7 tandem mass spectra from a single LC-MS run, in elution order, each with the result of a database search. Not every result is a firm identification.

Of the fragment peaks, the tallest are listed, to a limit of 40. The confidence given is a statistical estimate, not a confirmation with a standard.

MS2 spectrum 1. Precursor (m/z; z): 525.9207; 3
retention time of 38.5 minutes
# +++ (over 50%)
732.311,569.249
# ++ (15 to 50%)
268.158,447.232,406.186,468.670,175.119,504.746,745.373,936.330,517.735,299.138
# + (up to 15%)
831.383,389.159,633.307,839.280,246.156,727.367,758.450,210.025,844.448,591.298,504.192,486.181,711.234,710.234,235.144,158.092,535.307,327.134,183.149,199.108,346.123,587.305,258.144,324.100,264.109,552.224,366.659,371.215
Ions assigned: y(1) = 175.12, y(2) = 246.16, y(3) = 406.19, y(4) = 569.25, y(5) = 732.31, y(5)(2+) = 366.66, y(6) = 831.38, b(5) = 587.31, b(7) = 745.37, b(8) = 844.45, y(1)-17 = 158.09, y(3)-17 = 389.16, y(4)-17 = 552.22, b(7)-18 = 727.37, int. SAV = 258.14, int. YY-28 = 299.14, int. YC(cam) = 324.10, int. YY = 327.13, int. TED = 346.12
Sequence: LKTEDSAVYYC(cam)AR
Match confidence: 0.99
Theoretical neutral mass: 1574.7399 Da | Precursor mass error: +0.2 ppm | Backbone bonds with an ion: 7 of 12

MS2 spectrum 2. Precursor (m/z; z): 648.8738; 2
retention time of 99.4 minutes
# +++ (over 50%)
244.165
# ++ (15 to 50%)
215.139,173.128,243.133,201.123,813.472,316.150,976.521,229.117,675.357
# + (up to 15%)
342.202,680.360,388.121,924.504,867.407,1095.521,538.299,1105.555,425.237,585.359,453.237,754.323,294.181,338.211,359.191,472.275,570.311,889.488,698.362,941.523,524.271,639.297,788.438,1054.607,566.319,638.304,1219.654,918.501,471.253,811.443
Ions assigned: y(2) = 244.17, y(3) = 359.19, y(4) = 472.28, y(5) = 585.36, y(7) = 813.47, y(8) = 941.52, y(9) = 1054.61, b(2) = 243.13, y(8)-17 = 924.50, b(3)-18 = 338.21, a(2) = 215.14, int. N(deam)L-28 = 201.12, int. N(deam)L = 229.12, int. N(deam)LI = 342.20
Sequence: ELLQN(deam)LILDPK
Match confidence: 0.98
Theoretical neutral mass: 1295.7337 Da | Precursor mass error: -0.5 ppm | Backbone bonds with an ion: 7 of 10

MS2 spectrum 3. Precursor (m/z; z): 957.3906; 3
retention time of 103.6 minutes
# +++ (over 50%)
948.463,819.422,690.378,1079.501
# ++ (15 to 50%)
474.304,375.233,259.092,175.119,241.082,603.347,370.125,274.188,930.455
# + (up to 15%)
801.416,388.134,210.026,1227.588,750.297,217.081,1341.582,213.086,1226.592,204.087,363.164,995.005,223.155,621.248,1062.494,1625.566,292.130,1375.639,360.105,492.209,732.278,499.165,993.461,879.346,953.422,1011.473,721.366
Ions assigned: y(1) = 175.12, y(2) = 274.19, y(3) = 375.23, y(4) = 474.30, y(5) = 603.35, y(6) = 690.38, y(7) = 819.42, y(8) = 948.46, b(3) = 292.13, b(4) = 363.16, b(5) = 492.21, b(6) = 621.25, b(7) = 750.30, b(14) = 1625.57, y(7)-18 = 801.42, y(8)-18 = 930.46, b(7)-18 = 732.28, int. ES = 217.08, int. EE-18 = 241.08, int. EE = 259.09, int. EDD = 360.11, int. EEE-18 = 370.13, int. EEE = 388.13
Sequence: GSFAEEEEEEEEDDFM(ox)EESEVTVR as its M+3 isotope
Match confidence: 0.90
Theoretical neutral mass: 2866.1135 Da | Backbone bonds with an ion: 14 of 23

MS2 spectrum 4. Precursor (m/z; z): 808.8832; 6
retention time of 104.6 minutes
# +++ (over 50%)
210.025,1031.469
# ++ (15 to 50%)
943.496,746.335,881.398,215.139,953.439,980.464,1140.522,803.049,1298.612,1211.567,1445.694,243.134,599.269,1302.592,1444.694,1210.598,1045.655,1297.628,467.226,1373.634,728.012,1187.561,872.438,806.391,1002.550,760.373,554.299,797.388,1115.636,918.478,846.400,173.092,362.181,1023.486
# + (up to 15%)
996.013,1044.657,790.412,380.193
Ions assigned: none made
Sequence: unassigned

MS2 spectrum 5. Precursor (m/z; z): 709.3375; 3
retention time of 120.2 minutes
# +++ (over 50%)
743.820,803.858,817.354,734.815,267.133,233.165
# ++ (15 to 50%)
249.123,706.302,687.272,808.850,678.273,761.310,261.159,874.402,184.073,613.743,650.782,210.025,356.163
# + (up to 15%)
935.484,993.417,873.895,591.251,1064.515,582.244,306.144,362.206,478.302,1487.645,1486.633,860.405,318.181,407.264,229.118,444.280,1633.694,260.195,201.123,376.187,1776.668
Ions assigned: y(2) = 267.13, b(2) = 261.16, b(3) = 376.19, b(8) = 993.42, b(10)(2+) = 591.25, b(13) = 1486.63, b(13)(2+) = 743.82, b(14) = 1633.69, b(14)(2+) = 817.35, b(15)(2+) = 873.90, y(2)-18 = 249.12, y(3)-18 = 362.21, b(10)-18(2+) = 582.24, b(12)-18(2+) = 706.30, b(13)-18(2+) = 734.82, a(2) = 233.17, int. FTG = 306.14, int. GFL = 318.18, b(15)(2+)+i = 874.40, b(13)+i = 1487.65
Sequence: IFDDNNHHSTFTGFLLFT
Match confidence: 0.90
Theoretical neutral mass: 2124.9905 Da | Precursor mass error: +0.1 ppm | Backbone bonds with an ion: 8 of 17

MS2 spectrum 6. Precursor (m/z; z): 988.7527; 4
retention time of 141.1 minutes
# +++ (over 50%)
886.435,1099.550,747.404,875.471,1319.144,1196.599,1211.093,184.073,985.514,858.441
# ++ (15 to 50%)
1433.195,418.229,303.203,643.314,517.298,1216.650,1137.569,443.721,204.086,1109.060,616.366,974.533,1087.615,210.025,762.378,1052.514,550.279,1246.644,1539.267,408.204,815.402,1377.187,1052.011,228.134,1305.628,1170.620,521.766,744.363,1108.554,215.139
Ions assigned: y(3) = 303.20, y(4) = 418.23, y(5) = 517.30, y(6) = 616.37, y(7) = 747.40, y(8) = 875.47, y(9) = 974.53, b(7) = 643.31, b(8) = 744.36, b(9) = 815.40, b(9)(2+) = 408.20, y(8)-17 = 858.44, int. GGI = 228.13
Sequence: RGTGGVDTASVGGIFDISNADRLGSSEVQQVQMVVDGVK as its M+3 isotope
Match confidence: 0.85
Theoretical neutral mass: 3947.9647 Da | Backbone bonds with an ion: 10 of 38

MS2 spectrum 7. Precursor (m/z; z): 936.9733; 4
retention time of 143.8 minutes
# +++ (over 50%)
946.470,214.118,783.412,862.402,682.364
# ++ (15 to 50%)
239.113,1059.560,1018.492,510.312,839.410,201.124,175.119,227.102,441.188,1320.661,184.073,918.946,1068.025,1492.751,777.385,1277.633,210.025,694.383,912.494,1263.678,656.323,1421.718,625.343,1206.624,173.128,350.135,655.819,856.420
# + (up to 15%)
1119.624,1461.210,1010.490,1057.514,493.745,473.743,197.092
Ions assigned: y(1) = 175.12, y(4) = 510.31, y(5) = 625.34, y(6) = 682.36, y(7) = 783.41, y(8) = 946.47, y(8)(2+) = 473.74, y(9) = 1059.56, y(10) = 1206.62, y(12) = 1320.66, y(13) = 1421.72, y(14) = 1492.75, b(2) = 214.12, b(2)-17 = 197.09, int. LS-28 = 173.13, int. LS = 201.12, int. SFD = 350.14
Sequence: VNLSFDFPFYGHFLHDLTVATGGFIYTGDVVHR as its M+3 isotope
Match confidence: 0.90
Theoretical neutral mass: 3740.8416 Da | Backbone bonds with an ion: 12 of 32

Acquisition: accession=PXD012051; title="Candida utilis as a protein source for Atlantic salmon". Sample species: Salmo salar. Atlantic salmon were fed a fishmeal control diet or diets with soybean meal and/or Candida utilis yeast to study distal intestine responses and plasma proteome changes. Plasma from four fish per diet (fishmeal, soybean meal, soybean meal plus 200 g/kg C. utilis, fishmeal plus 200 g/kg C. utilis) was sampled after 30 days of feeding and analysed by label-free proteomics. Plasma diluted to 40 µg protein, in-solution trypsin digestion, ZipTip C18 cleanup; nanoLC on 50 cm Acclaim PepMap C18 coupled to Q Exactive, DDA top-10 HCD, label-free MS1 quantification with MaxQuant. Experimental condition: material: blood plasma. The digest was prepared with trypsin. The mass spectrometer was Q Exactive.